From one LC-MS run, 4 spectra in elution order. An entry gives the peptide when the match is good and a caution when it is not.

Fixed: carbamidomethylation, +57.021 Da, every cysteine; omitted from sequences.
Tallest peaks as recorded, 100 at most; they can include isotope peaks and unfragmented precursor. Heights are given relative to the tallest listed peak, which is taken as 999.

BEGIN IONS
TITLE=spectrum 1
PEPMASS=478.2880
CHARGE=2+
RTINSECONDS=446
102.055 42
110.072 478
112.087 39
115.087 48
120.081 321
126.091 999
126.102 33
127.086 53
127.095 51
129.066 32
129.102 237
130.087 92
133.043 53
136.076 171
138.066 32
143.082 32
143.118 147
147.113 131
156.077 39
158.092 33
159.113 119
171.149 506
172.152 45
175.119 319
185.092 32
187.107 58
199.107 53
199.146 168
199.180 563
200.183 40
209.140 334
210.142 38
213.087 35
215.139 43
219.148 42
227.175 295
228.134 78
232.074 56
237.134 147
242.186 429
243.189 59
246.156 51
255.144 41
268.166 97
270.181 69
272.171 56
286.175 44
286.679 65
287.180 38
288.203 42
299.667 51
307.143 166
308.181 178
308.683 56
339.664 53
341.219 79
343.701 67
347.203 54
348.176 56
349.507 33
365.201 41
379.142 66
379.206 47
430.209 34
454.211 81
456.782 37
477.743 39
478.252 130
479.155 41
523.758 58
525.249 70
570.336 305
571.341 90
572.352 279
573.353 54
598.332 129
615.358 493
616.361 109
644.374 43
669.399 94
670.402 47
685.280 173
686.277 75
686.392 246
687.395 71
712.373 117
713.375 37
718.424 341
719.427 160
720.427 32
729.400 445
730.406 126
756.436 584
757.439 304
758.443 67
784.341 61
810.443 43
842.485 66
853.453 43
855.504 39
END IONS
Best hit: VVSVGK(+42.01)APR picked at isotope +1
Posterior probability: 90%
Intensity explained: 31% | Backbone bonds with an ion: 6 of 8 | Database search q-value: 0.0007 | Protein: Exopolysaccharide phosphotransferase SCO2594 (SCO2594, Q9L1I2) | Observed mass: 954.561 Da (M+1 peak)
Assigned peaks: 112.09 imm(R-NH3); 126.09 imm(K(ac)-NH3); 127.10 imm(K(ac)-NH3) M+1; 143.12 imm(K(ac)); 158.09 y1-NH3; 171.15 a2; 172.15 a2 M+1; 175.12 y1; 199.15 b2; 255.14 y2-NH3; 268.17 b3-H2O; 272.17 y2; 286.18 b3; 570.34 y5; 571.34 y5 M+1; 669.40 y6; 670.40 y6 M+1; 756.44 y7; 757.44 y7 M+1; 758.44 y7 M+2; 855.50 y8

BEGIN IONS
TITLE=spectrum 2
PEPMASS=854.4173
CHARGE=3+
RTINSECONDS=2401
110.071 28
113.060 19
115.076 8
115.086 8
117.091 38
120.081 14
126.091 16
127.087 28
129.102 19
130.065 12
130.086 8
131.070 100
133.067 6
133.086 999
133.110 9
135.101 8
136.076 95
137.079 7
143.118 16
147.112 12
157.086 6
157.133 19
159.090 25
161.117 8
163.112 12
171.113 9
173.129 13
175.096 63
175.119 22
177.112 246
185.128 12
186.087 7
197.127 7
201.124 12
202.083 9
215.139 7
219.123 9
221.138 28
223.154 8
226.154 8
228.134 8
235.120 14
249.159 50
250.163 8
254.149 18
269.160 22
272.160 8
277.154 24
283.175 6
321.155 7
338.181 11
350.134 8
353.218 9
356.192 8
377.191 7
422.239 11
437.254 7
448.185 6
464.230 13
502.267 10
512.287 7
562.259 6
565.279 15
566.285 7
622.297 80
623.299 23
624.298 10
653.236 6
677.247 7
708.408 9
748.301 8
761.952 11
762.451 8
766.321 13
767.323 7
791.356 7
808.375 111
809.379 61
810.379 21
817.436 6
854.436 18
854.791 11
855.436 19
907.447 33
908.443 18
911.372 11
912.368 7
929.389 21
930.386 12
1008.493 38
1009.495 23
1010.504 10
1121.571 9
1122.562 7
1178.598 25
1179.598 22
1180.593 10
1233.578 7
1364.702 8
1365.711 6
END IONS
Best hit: YLSDTGEYPK(+42.01)SVGLTVWGTSAMR picked at isotope +1
Posterior probability: 99%
Intensity explained: 31% | Backbone bonds with an ion: 13 of 22 | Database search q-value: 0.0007 | Protein: Cobalamin biosynthesis protein (cobN, Q9RJ19) | Observed mass: 2560.230 Da (M+1 peak)
Assigned peaks: 126.09 imm(K(ac)-NH3); 136.08 imm(Y); 137.08 imm(Y) M+1; 143.12 imm(K(ac)); 159.09 imm(W); 175.12 y1; 249.16 a2; 250.16 a2 M+1; 254.15 GLT-H2O internal; 272.16 GLT internal; 277.15 b2; 350.13 GEY internal; 464.23 y4; 565.28 y5; 566.29 y5 M+1; 622.30 y6; 623.30 y6 M+1; 624.30 y6 M+2; 766.32 b7; 767.32 b7 M+1; 791.36 y7-NH3; 808.38 y7; 809.38 y7 M+1; 810.38 y7 M+2; 907.45 y8; 908.44 y8 M+1; 911.37 b8-H2O; 912.37 b8-H2O M+1; 929.39 b8; 930.39 b8 M+1; 1008.49 y9; 1009.50 y9 M+1; 1010.50 y9 M+2; 1121.57 y10; 1178.60 y11; 1179.60 y11 M+1; 1180.59 y11 M+2; 1364.70 y13; 1365.71 y13 M+1

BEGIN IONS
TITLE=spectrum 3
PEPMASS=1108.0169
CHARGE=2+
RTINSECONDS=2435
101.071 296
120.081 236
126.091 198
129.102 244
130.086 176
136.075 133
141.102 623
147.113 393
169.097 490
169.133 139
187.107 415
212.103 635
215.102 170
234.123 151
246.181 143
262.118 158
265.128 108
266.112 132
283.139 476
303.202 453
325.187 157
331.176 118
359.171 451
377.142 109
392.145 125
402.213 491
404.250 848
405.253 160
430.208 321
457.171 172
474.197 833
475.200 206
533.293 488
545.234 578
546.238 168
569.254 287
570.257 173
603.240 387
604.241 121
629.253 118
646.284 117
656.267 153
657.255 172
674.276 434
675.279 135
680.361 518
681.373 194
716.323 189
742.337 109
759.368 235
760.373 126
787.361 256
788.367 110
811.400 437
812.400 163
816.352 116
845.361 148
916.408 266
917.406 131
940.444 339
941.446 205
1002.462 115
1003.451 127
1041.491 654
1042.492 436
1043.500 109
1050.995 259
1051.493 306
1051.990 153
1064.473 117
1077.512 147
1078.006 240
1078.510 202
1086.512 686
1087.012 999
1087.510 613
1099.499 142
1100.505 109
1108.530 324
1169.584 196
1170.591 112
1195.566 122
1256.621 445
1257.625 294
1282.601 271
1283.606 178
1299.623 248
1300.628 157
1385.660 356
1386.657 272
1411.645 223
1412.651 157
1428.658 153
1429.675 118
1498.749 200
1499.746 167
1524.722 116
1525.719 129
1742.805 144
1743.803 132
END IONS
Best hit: APNFDELESK(+43.01)TEMFETGVK
Posterior probability: 90%
Mass error: +1.9 ppm | Intensity explained: 63% | Backbone bonds with an ion: 16 of 18 | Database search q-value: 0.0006 | Protein: ATP synthase subunit beta (atpD, P0A300) | Observed mass: 2214.019 Da
Assigned peaks: 120.08 imm(F); 129.10 y1-H2O; 130.09 y1-NH3; 141.10 a2; 147.11 y1; 169.10 b2; 212.10 PN internal; 234.12 NF-CO internal; 246.18 y2; 262.12 NF internal; 265.13 b3-H2O; 266.11 b3-NH3; 283.14 b3; 303.20 y3; 359.17 PNF internal; 377.14 NFD internal; 392.15 FDE internal; 402.21 a4; 404.25 y4; 405.25 y4 M+1; 430.21 b4; 474.20 PNFD internal; 475.20 PNFD internal M+1; 533.29 y5; 545.23 b5; 546.24 b5 M+1; 603.24 PNFDE internal; 604.24 PNFDE internal M+1; 646.28 a6; 656.27 b6-H2O; 657.26 b6-NH3; 674.28 b6; 675.28 b6 M+1; 680.36 y6; 716.32 PNFDEL internal; 759.37 a7; 760.37 a7 M+1; 787.36 b7; 788.37 b7 M+1; 811.40 y7; 812.40 y7 M+1; 916.41 b8; 917.41 b8 M+1; 940.44 y8; 941.45 y8 M+1; 1041.49 y9; 1042.49 y9 M+1; 1043.50 y9 M+2; 1099.50 precursor-NH3++; 1195.57 y10-NH3; 1282.60 y11-NH3; 1283.61 y11-NH3 M+1; 1299.62 y11; 1300.63 y11 M+1; 1411.65 y12-NH3; 1412.65 y12-NH3 M+1; 1428.66 y12; 1524.72 y13-NH3; 1525.72 y13-NH3 M+1

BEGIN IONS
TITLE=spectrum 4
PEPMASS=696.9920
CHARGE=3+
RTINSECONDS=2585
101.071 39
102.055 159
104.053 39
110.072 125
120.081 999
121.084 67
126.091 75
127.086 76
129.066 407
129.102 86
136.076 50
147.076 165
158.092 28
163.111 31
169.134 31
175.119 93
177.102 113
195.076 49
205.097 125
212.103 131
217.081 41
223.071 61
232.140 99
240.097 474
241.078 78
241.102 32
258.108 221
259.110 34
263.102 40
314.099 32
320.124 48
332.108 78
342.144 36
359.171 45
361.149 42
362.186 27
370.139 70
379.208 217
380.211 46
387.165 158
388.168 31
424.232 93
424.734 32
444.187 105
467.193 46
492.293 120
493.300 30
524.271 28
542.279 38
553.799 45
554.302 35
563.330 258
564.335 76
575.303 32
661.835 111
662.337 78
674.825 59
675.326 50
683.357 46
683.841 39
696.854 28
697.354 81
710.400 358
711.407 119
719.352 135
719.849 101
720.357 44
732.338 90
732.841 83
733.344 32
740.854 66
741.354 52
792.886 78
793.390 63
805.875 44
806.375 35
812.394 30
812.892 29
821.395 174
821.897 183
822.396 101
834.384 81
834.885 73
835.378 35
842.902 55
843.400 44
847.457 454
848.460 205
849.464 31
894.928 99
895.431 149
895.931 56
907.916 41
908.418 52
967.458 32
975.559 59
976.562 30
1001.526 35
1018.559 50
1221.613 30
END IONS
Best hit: none found
Observed mass: 2087.954 Da

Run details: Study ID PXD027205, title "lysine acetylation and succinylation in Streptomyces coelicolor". The sample material stems from Streptomyces coelicolor. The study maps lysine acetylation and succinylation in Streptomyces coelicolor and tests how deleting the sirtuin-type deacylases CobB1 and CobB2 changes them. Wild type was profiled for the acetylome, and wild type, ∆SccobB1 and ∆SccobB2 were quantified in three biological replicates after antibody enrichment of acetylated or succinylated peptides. Sample conditions: strain: M145; material: mycelium cells; medium: TSB with 50 mM glucose; time: log phase, 2 days. Proteolysis was carried out with trypsin. The peptide ions were fragmented by HCD; the mass spectrometer was Q Exactive HF-X.